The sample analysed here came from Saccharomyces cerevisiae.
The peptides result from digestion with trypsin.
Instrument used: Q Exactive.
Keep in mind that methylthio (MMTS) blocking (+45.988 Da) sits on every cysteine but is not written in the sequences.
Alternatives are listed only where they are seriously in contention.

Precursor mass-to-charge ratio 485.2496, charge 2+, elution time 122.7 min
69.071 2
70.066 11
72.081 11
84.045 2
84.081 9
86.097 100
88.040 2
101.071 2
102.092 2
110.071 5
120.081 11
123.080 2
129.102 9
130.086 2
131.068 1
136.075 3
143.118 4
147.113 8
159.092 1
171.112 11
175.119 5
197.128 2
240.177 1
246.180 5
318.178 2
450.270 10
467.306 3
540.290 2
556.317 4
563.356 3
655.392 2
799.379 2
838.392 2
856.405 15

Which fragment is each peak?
[(147.113, "y1 +K"), (246.180, "y2 +V"), (450.270, "y4 +GF"), (563.356, "y5 +L"), (799.379, "y7 +SC"), (856.405, "y8 +G"), (171.112, "b2 +LG"), (129.102, "y1-H2O"), (130.086, "y1-NH3"), (838.392, "y8-H2O"), (143.118, "a2"), (318.178, "int. LGF"), (72.081, "imm V"), (84.081, "imm K-NH3"), (86.097, "imm L/I"), (120.081, "imm F")]

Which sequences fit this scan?
LGSCLGFVK (high, 99%)

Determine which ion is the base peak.
m/z 86.097: imm L/I, the immonium ion of leucine or isoleucine.

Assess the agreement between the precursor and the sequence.
The error is +2.4 ppm relative to the theoretical m/z of 485.2484.